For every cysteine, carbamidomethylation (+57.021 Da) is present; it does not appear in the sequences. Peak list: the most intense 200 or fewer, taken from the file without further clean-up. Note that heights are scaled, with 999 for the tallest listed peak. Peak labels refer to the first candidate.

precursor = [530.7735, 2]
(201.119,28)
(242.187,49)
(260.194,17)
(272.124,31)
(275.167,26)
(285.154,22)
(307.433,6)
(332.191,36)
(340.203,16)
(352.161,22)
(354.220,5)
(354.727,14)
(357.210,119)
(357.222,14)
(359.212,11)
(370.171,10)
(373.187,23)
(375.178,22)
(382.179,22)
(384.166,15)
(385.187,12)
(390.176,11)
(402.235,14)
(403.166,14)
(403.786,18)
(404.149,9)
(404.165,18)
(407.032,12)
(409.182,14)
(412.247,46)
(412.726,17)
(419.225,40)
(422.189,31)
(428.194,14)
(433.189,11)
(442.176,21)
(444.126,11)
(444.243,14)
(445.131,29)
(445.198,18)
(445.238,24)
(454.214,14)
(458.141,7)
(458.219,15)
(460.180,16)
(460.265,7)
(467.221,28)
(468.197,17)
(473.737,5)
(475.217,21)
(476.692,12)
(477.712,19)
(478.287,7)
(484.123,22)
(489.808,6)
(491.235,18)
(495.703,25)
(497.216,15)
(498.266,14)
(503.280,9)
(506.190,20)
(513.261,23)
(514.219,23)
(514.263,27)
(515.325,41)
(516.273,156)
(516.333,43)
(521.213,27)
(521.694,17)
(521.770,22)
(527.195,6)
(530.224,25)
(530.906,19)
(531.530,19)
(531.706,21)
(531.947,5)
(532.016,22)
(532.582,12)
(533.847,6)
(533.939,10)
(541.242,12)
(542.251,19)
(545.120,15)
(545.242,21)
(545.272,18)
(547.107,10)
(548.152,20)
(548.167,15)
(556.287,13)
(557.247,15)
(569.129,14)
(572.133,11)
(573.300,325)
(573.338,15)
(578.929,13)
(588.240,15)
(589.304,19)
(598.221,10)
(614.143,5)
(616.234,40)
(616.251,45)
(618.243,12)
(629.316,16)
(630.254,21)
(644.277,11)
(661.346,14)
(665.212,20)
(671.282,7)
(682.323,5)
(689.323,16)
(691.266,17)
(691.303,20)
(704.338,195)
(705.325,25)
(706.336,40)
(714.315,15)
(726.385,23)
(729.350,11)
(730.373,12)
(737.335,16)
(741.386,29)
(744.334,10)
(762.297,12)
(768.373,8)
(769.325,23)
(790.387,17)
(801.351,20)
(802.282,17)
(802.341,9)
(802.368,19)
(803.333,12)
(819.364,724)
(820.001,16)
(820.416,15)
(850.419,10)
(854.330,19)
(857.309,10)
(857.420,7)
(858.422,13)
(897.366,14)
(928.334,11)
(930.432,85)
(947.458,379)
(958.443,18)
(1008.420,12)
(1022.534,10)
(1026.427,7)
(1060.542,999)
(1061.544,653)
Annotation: y3 +AGK (275.167) | y4 +G (332.191) | y5 +S (419.225) | y6 +P (516.273) | y7 +G (573.300) | y8 +M (704.338) | y9 +D (819.364) | y10 +K (947.458) | b2 +LK (242.187) | b3 +D (357.210) | b5 +MG (545.272) | b7 +PS (729.350) | b9 +GA (857.420) | y6-H2O (498.266) | y9-H2O (801.351) | y9-NH3 (802.341) | y10-NH3 (930.432) | b8-H2O (768.373) | precursor-H2O^2 (521.770) | precursor (1060.542) | int PSGAG (370.171) | precursor 13C (1061.544)
Top candidate: LKDMGPSGAGK
Confidence: very strong, 99%
PTMs: none
Molecular formula: C44H77N13O15S
Monoisotopic mass: 1059.5383 Da
Precursor error: -5.5 ppm
Source protein: Large ribosomal subunit assembly factor BipA (bipA, A0A0H3C6J8)
Residues: 433-443

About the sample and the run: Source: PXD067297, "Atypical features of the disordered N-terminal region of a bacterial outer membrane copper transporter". The sample is from Caulobacter vibrioides NA1000. Sample details: strain: NA1000; medium: PYE. Peptides were generated by digestion with trypsin. The instrument in this experiment was timsTOF Pro.